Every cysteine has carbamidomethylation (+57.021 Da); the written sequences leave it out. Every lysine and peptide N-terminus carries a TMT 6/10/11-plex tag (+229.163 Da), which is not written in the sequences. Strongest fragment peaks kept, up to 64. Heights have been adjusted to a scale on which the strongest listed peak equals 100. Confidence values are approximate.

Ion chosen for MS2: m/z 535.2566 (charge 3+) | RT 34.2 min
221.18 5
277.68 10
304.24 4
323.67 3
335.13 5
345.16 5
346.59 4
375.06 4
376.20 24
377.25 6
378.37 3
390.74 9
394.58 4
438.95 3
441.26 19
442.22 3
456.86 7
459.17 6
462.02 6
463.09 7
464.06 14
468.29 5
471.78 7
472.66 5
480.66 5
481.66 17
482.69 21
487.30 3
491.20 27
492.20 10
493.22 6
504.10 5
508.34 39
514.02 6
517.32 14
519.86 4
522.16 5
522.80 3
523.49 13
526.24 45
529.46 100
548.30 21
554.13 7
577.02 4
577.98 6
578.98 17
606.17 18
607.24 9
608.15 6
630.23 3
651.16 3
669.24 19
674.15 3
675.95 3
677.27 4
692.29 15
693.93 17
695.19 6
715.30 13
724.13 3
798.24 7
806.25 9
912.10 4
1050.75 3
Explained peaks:
304.24 → y2
441.26 → y3
554.13 → y4
277.68 → y4(2+)
669.24 → y5
335.13 → y5(2+)
798.24 → y6
456.86 → y7(2+)
630.23 → y10(2+)
345.16 → b1
508.34 → b2
692.29 → b4
806.25 → b5
468.29 → b6(2+)
715.30 → b10(2+)
390.74 → y6-H2O(2+)
491.20 → y8-H2O(2+) or b2-NH3
529.46 → precursor-H2O(3+)
442.22 → y3+i
Proposed peptide: DYPSNEDLHER - 0.99
Mods: only the fixed ones; Calculated monoisotopic mass: 1602.7477 Da; Cleavages seen: 9 of 10; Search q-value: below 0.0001; From protein: Tuberin (Tsc2, Q61037); Observed mass: 1602.748 Da; Stretches of unproven order: P3-S4

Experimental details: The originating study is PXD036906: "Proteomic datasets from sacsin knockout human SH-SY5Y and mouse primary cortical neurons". This sample is of Mus musculus origin. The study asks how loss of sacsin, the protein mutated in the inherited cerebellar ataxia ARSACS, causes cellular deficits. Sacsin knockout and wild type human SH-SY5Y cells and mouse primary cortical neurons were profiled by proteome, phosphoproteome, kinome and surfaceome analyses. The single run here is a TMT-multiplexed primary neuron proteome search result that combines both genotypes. Peptides were produced with trypsin as the protease. MS2 fragmentation method: CID. MS2 resolution: low (0.5 m/z tolerance).